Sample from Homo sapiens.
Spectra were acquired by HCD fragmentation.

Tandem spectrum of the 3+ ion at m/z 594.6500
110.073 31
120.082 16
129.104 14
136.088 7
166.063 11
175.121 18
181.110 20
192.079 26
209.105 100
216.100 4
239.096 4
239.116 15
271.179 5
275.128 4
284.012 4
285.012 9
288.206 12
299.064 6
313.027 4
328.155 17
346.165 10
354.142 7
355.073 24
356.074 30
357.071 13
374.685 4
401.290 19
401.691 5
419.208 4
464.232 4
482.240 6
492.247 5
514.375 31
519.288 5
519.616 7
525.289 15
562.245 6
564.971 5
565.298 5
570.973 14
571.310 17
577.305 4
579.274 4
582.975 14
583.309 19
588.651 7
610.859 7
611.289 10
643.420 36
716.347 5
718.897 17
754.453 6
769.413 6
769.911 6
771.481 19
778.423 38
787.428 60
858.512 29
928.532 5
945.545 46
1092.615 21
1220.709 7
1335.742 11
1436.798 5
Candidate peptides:
- AHHTDKFSSQELILR (confidence 0.99)
PTMs: none | Intensity explained: 72% | Bonds covered: 14 of 14
Peak labels:
- Imm-H, 110.073
- Imm-F, 120.082
- y1, 175.121
- a2, 181.110
- b2, 209.105
- int SQ, 216.100
- int HT, 239.116
- y2-NH3, 271.179
- int HH, 275.128
- y2, 288.206
- b3-H2O, 328.155
- b3, 346.165
- int HTD, 354.142
- y3, 401.290
- b7 2+, 419.208
- int HTDK, 482.240
- int TDKF, 492.247
- y4, 514.375
- y13 3+, 525.289
- b5, 562.245
- y14 3+, 570.973
- y14 3+ 13C, 571.310
- parent-H2O 3+, 588.651
- y10 2+, 610.859
- y5, 643.420
- y12 2+, 718.897
- y6-NH3, 754.453
- y6, 771.481
- y13-H2O 2+, 778.423
- y13 2+, 787.428
- y7, 858.512
- y8, 945.545
- y9, 1092.615
- y10, 1220.709
- y11, 1335.742
- y12, 1436.798